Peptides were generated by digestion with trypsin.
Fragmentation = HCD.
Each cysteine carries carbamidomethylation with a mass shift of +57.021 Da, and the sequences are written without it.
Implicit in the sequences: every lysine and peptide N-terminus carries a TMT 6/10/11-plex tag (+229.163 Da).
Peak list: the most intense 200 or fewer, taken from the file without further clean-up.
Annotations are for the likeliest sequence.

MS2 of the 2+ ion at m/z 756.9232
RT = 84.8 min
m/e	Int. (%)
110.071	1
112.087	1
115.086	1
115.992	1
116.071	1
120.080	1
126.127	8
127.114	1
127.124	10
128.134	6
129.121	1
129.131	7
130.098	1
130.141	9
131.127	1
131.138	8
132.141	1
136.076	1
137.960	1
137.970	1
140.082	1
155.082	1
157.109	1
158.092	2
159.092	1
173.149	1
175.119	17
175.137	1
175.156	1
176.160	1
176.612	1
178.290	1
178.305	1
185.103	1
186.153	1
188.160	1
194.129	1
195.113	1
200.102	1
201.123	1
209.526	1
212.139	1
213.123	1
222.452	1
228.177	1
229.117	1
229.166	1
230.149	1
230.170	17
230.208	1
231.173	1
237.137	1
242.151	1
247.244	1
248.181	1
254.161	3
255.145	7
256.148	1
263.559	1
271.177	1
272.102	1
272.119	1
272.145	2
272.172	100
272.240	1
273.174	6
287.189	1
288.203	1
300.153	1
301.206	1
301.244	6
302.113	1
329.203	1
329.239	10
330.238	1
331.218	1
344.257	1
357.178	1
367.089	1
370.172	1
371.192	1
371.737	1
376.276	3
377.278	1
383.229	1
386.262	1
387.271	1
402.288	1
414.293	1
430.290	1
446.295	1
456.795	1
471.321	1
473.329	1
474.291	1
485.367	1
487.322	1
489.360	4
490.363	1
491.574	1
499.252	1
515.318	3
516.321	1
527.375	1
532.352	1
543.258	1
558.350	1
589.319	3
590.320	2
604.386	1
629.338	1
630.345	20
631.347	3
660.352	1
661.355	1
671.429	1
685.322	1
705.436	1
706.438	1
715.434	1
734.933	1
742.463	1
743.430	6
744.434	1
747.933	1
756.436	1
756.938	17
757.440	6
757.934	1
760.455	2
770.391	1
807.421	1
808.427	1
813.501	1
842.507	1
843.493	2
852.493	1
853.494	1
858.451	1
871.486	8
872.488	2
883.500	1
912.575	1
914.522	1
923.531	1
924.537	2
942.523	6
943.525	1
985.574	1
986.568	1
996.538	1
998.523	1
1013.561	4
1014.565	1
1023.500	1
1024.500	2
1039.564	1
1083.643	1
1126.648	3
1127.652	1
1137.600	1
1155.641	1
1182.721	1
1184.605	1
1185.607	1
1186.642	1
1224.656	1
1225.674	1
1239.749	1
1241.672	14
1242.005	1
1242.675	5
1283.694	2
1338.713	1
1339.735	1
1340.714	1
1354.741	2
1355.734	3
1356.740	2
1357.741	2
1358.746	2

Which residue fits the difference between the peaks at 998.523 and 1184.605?
That is a gap of 186.082, so it matches tryptophan (W) (residue mass 186.079).

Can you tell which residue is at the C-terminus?
Arginine, written R.

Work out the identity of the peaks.
y1 (175.119), y2 (272.172), y8 (883.500), y9 (998.523), y10 (1184.605), b1 (329.239), b2 (515.318), b3 (630.345), b4 (743.430), b5 (871.486), b6 (942.523), b7 (1013.561), b8 (1126.648), b9 (1241.672), b10 (1338.713), y1-H2O (157.109), y1-NH3 (158.092), y2-H2O (254.161), y2-NH3 (255.145), y3-NH3 (370.172), b7-NH3 (996.538), b9-NH3 (1224.656), a1 (301.244), a2 (487.322), a4 (715.434), a5 (843.493), internal-QA (200.102), internal-DL-CO (201.123), internal-DL (229.117), internal-LQ (242.151), internal-ALD (300.153), internal-WD (302.113), internal-DLQ (357.178), internal-AALD (371.192), internal-WDLQ (543.258), imm R-NH3 (112.087), imm W (159.092), whole tag (230.170), reporter (126.127), reporter (127.124), reporter (128.134), reporter (129.131), reporter (130.141), reporter (131.138), reporter isotope (132.141), whole tag isotope (231.173), y2-NH3 isotope (256.148), y2 isotope (273.174), b2 isotope (516.321), b3 isotope (631.347), b4 isotope (744.434), b5 isotope (872.488), b6 isotope (943.525), b7 isotope (1014.565), b8 isotope (1127.652), y10 isotope (1185.607), b9 isotope (1242.675)

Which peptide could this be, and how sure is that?
VWDLQAALDPR
Est. probability: 0.99
Not ruled out: none found

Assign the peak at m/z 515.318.
What appears at m/z 515.318 is b2, namely the first 2 residues (VW), charge 1+.

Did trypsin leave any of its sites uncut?
Zero.

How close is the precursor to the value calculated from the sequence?
The computed m/z is 756.9222; the error is therefore +1.3 ppm.

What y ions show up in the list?
y1, y2, y8, y9 and y10.